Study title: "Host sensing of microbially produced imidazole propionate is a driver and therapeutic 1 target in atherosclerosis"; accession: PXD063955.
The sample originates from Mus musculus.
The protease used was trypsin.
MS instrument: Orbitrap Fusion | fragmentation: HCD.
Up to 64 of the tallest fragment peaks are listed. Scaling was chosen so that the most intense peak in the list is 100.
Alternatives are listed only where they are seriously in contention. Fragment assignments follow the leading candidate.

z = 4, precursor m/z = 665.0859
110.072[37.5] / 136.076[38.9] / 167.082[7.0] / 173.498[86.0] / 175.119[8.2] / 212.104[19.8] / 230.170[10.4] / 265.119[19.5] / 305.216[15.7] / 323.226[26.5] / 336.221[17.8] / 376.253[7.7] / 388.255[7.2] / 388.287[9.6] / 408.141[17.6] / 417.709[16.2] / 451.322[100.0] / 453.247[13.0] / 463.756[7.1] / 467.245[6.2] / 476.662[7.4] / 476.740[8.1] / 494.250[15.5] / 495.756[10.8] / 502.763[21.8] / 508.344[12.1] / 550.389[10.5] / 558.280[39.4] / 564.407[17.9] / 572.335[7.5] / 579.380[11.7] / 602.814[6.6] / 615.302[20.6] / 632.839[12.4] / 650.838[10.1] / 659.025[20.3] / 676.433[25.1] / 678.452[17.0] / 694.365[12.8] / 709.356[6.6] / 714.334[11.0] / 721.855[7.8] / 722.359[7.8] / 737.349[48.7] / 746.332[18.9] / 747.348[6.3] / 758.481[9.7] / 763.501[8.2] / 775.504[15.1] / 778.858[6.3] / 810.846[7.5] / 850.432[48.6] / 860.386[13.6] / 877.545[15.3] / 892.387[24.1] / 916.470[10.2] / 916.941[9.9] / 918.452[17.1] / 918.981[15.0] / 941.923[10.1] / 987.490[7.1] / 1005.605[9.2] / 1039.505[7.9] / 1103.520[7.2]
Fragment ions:
  110.072 imm. H
  136.076 imm. Y
  305.216 intact tag
  388.255 y4++
  451.322 y1
  564.407 y2
  678.452 y3
  694.365 y9++
  758.481 y4-NH3
  775.504 y4
  892.387 b12++
  941.923 b13++
Plausible peptides: {"(tmtpro)-YEDIC(cam)PSTHNM(ox)DVPNIK(tmtpro)": 0.90}
Modifications: a TMTpro tag on the N-terminus, carbamidomethylation on C5, oxidation on M11 and a TMTpro tag on K17 | Molecular formula: C102[13C]14H183N25[15N]4O37S2 | Error: +0.9 ppm | Share of listed intensity explained: 28% | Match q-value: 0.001 | Stretches of unproven order: Y1-T8, H9-D12